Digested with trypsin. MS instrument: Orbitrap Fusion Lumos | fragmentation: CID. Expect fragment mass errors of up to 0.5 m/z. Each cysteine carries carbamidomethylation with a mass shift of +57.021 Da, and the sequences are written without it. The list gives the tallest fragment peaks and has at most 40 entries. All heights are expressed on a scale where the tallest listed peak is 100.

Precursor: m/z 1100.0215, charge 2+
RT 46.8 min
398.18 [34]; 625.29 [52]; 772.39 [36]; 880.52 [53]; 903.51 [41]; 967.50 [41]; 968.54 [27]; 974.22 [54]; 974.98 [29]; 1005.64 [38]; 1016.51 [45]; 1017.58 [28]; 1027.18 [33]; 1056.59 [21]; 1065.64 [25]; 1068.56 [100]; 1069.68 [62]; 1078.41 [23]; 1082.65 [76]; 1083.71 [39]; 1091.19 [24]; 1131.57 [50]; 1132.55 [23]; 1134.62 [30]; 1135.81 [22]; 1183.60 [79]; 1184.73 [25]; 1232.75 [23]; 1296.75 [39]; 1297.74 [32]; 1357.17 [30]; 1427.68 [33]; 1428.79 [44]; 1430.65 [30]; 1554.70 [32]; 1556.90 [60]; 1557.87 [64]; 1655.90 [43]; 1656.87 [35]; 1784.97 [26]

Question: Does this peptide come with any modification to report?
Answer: No, none.

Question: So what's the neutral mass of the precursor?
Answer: A neutral mass of 2198.028 Da follows from (m/z − 1.00728) × 2.

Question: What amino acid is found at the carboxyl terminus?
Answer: K, that is, lysine.

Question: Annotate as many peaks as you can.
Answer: 880.52 is y8; 967.50 is y9 +S; 1068.56 is y10 +T; 1183.60 is y11 +D; 1296.75 is y12 +L; 1427.68 is y13 +M; 1556.90 is y14 +E; 1655.90 is y15 +V; 974.22 is y17^2 +YK; 772.39 is b6; 903.51 is b7 +M; 1016.51 is b8 +L; 1131.57 is b9 +D; 1232.75 is b10 +T; 1027.18 is b18^2; 398.18 is b3-H2O; 625.29 is b5-H2O; 1091.19 is parent-H2O^2; 968.54 is y9 M+1; 1017.58 is b8 M+1; 1069.68 is y10 M+1; 1132.55 is b9 M+1; 1184.73 is y11 M+1; 1297.74 is y12 M+1; 1557.87 is y14 M+1; 1656.87 is y15 M+1

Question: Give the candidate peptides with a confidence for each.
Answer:
#1 HDYKVEMLDTSYAEEAGIK - 0.99

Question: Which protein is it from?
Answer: Peptide chain release factor 2 (prfB, A0A9X5LTY6), residues 171 to 189.

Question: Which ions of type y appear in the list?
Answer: y8, y9, y10, y11, y12, y13, y14, y15 and y17.

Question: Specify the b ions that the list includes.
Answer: b6, b7, b8, b9, b10 and b18.